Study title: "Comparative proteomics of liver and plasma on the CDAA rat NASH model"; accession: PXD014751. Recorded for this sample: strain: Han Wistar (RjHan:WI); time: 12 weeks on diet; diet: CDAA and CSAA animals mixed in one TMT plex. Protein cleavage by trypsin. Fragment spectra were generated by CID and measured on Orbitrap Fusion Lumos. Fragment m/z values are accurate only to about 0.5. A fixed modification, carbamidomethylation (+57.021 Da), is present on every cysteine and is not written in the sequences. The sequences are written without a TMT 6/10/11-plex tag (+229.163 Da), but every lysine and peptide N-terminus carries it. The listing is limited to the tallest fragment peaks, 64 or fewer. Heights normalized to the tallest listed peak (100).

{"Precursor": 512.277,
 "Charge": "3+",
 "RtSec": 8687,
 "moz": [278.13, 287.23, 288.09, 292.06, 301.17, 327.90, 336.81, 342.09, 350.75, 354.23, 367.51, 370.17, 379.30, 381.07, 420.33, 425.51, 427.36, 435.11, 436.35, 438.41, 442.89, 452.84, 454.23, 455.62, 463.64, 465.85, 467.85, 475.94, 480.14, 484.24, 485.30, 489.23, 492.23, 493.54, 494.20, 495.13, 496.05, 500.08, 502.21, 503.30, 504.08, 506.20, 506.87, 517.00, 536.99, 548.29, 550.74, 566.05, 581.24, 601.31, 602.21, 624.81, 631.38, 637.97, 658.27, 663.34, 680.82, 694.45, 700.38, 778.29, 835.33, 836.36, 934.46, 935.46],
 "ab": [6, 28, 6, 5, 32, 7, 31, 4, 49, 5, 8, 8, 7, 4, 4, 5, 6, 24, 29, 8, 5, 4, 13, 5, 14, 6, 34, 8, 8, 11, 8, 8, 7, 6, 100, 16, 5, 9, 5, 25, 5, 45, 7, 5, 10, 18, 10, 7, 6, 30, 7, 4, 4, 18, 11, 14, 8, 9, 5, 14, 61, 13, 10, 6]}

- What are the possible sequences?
  HSFVGDDIFLR
Estimated confidence: 0.99

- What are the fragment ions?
    301.17 b(3)^2
  350.75 b(4)^2
  370.17 b(5)-H2O^2
  379.30 b(5)^2
  435.11 y(3)
  454.23 b(2)
  467.85 y(8)^2
  494.20 b(7)^2
  506.20 p-H2O^3
  548.29 y(4)
  550.74 b(8)^2
  601.31 b(3)
  602.21 b(3) M+1
  663.34 y(5)
  680.82 b(10)^2
  700.38 b(4)
  778.29 y(6)
  835.33 y(7)
  836.36 y(7) M+1
  934.46 y(8)
  935.46 y(8) M+1

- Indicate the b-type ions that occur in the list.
  b2, b3, b4, b5, b7, b8 and b10.

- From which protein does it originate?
  Glycogen phosphorylase, liver form (Pygl, P09811), residues 523 to 533.